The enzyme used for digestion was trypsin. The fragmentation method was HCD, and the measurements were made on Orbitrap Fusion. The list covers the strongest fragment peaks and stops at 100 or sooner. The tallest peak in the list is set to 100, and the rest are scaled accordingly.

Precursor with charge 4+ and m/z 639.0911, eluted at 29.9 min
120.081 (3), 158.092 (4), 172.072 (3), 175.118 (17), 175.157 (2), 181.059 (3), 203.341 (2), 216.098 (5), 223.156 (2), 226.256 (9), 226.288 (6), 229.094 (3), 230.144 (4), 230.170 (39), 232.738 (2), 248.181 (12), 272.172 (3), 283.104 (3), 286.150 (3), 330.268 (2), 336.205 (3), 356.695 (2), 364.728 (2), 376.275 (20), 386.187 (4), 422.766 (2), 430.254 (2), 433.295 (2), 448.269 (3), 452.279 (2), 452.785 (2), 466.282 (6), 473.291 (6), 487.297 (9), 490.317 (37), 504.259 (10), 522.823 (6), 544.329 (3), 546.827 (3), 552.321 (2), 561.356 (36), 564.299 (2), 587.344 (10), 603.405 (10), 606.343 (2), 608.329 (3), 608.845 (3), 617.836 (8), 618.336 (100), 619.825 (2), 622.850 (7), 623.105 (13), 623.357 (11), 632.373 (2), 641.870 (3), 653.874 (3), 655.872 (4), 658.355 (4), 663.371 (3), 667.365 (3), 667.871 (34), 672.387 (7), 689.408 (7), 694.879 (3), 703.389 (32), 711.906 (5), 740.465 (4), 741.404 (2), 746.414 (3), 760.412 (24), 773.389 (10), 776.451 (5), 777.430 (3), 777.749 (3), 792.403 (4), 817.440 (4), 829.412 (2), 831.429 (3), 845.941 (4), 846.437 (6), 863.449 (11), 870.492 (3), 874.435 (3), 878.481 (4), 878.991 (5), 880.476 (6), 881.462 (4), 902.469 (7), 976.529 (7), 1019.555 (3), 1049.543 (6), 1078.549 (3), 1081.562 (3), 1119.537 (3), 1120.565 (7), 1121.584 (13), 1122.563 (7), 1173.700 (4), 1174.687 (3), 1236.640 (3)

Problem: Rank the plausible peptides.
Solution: (tmt)-K(tmt)QEEFDVANNGSSQANK(tmt)
ID confidence: 99%

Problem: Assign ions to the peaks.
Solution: y1 = 376.275; y2 = 490.317; y3 = 561.356; y4 = 689.408; y5 = 776.451; b3++ = 422.766; b4++ = 487.297; b6++ = 618.336; b7++ = 667.871; b8++ = 703.389; b9++ = 760.412; b10++ = 817.440; b11++ = 845.941; y2-NH3 = 473.291; y3-NH3 = 544.329; y4-NH3 = 672.387; b8-NH3++ = 694.879; int NG = 172.072; int SQ = 216.098; int NN = 229.094; imm(F) = 120.081; whole tag = 230.170; b11++ 13C = 846.437

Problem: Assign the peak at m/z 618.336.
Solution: Peak m/z 618.336 -> b6++: the first 6 residues (KQEEFD), charge 2+.

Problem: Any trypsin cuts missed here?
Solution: Yes, 1: after K1.